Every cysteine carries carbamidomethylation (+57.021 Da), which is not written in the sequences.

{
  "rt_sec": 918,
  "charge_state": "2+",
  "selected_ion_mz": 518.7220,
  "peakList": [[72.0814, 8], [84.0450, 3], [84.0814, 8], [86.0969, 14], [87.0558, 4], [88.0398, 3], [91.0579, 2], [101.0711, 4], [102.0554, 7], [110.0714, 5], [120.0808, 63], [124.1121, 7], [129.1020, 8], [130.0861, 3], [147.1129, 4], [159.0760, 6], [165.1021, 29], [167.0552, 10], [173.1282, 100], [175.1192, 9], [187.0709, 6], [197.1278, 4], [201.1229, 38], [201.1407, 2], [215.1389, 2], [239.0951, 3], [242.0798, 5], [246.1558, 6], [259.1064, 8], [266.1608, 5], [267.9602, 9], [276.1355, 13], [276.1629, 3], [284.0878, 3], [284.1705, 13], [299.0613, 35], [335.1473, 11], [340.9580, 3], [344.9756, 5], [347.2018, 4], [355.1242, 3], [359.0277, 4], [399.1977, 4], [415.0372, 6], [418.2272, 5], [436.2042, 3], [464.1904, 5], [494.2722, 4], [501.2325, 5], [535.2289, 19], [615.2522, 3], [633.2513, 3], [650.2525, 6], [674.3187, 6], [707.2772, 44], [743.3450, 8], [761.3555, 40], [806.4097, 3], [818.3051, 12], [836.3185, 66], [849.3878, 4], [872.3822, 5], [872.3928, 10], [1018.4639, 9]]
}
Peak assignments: 175.1192: y1 +R, 335.1473: y2 +C, 464.1904: y3 +E, 535.2289: y4 +A, 650.2525: y5 +D, 707.2772: y6 +G, 836.3185: y7 +E, 201.1229: b2 +SL, 818.3051: y7-H2O, 173.1282: a2, 159.0760: internal-EG-CO, 187.0709: internal-EG, 84.0450: imm E-H2O, 86.0969: imm L/I, 88.0398: imm D, 102.0554: imm E
Best match: SLEGDAECR - confident, 99%
Modifications: only the fixed ones
Calculated monoisotopic mass: 1035.4291 Da
Matched intensity: 47%
Observed mass: 1035.429 Da

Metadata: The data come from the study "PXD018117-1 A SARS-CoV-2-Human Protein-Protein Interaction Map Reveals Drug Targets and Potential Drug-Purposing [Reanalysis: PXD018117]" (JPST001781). Digestion was done with trypsin. Instrument = Q Exactive Plus.